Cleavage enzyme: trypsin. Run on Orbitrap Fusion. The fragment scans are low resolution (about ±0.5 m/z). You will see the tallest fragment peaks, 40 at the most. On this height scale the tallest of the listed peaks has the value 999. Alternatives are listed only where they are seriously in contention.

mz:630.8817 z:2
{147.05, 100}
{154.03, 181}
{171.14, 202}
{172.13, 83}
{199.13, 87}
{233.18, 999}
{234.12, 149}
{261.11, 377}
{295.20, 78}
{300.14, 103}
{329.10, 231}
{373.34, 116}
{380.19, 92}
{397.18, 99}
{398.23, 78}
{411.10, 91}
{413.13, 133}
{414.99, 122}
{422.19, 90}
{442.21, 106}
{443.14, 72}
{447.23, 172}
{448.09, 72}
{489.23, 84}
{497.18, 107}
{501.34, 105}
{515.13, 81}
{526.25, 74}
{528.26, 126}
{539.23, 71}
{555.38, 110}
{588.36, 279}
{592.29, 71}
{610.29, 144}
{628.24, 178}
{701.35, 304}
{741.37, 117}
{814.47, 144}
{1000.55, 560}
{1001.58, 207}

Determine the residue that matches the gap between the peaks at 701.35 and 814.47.
Between the peaks lies a gap of 113.12, matching leucine or isoleucine (L/I), for which the residue mass is 113.08.

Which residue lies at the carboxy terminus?
That is lysine (K).

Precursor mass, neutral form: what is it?
1259.749 Da, obtained as 2 × (m/z − 1.00728).

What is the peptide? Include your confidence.
1. FIADIISQLLK (prob. 0.99)

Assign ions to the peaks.
y1 147.05
a2 233.18
b2 261.11
y3 373.34
b4 447.23
y4 501.34
y5 588.36
y6 701.35
y7 814.47
y9 1000.55
b9 1001.58

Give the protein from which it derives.
Nucleoside permease (Tery_0332, Q119L8), residues 58 to 68.

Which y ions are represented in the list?
y1, y3, y4, y5, y6, y7 and y9.